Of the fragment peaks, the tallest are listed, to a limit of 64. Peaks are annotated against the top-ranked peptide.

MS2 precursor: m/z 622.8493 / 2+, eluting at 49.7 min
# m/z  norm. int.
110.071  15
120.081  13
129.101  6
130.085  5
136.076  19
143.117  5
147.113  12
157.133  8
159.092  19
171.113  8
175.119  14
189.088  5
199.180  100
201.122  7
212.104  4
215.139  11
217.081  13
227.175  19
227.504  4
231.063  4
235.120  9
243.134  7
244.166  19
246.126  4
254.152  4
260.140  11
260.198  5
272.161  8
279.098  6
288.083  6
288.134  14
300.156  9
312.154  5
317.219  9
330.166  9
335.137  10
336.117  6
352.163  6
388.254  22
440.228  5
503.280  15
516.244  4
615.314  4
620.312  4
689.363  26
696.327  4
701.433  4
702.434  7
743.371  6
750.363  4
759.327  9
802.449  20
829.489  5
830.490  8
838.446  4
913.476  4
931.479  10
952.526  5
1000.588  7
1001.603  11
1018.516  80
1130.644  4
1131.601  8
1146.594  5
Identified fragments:
147.113: y1 +K
260.198: y2 +I
317.219: y3 +G
388.254: y4 +A
503.280: y5 +D
689.363: y6 +W
802.449: y7 +L
931.479: y8 +E
1018.516: y9 +S
1131.601: y10 +I
227.175: b2 +LI
129.101: y1-H2O
130.085: y1-NH3
913.476: y8-H2O
199.180: a2
143.117: internal-GI-CO
171.113: internal-GI
189.088: internal-SE-CO
201.122: internal-IS
215.139: internal-EL-CO
217.081: internal-SE
243.134: internal-EL
312.154: internal-ISE-H2O
330.166: internal-ISE
516.244: internal-SELW
159.092: imm(W)
Sequences that fit: {"LISELWDAGIK": "99%"}
Formula: C58H93N13O17 | Calculated mass: 1243.6812 Da | Precursor mass error: +2.3 ppm | Explained intensity: 60% | Neutral mass: 1243.684 Da | Order not shown by the fragments: none

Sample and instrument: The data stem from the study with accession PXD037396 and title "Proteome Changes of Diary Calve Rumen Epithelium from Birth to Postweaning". The sample is from Bos taurus. Sample conditions: strain: Holstein; material: rumen epithelium. Digested with trypsin. How were the spectra acquired? On Q Exactive HF, using HCD.